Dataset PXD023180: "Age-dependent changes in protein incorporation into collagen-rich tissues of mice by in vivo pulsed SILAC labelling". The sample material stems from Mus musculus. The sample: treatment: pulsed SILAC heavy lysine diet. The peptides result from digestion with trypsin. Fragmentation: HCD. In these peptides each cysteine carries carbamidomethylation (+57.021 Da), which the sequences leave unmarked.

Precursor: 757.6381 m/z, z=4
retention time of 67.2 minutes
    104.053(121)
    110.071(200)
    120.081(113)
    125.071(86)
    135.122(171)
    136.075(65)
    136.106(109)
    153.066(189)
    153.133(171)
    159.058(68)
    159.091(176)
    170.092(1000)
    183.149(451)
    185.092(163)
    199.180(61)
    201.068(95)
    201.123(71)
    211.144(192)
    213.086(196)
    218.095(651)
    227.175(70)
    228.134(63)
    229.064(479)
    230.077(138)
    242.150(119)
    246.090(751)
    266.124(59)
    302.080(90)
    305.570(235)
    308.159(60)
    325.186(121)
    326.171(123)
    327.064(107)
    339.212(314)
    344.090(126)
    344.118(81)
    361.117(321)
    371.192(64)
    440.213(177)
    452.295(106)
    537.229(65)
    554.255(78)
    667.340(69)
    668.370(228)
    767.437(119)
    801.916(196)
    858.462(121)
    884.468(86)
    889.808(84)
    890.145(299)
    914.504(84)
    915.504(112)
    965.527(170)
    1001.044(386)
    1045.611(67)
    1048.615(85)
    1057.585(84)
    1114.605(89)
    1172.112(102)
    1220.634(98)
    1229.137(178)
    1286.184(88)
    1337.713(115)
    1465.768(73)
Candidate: NMDPLNDNIATLLHQSSDK(+6.02)FVSELWK(+6.02) - 99%
Chemical formula: C121[13C]12H207N35O43S; Calculated monoisotopic mass: 3026.5210 Da; Share of listed intensity explained: 73%; Protein match: Myosin-9 (Myh9, Q8VDD5); Position in protein: 588-613; Organism: Mus musculus; Measured neutral mass: 3026.523 Da
What each peak is:
mz,ion
153.133,y1
339.212,y2
452.295,y3
668.370,y5
767.437,y6
914.504,y7
1048.615,y8
1337.713,y11
1465.768,y12
801.916,y13++
858.462,y14++
965.527,y16++
1001.044,y17++
1057.585,y18++
1114.605,y19++
1172.112,y20++
1229.137,y21++
889.808,y23+++
246.090,b2
361.117,b3
135.122,y1-H2O
136.106,y1-NH3
326.171,y5-NH3++
1220.634,y21-NH3++
229.064,b2-NH3
344.090,b3-NH3
218.095,a2
183.149,internal-PL-CO
185.092,internal-DP-CO
199.180,internal-LL-CO
211.144,internal-PL
213.086,internal-DP
227.175,internal-LL
228.134,internal-LN
230.077,internal-ND
266.124,internal-HQ
325.186,internal-PLN
344.118,internal-NDN
440.213,internal-DPLN
554.255,internal-PLNDN
667.340,internal-PLNDNI
104.053,imm(M)
110.071,imm(H)
120.081,imm(F)
159.091,imm(W)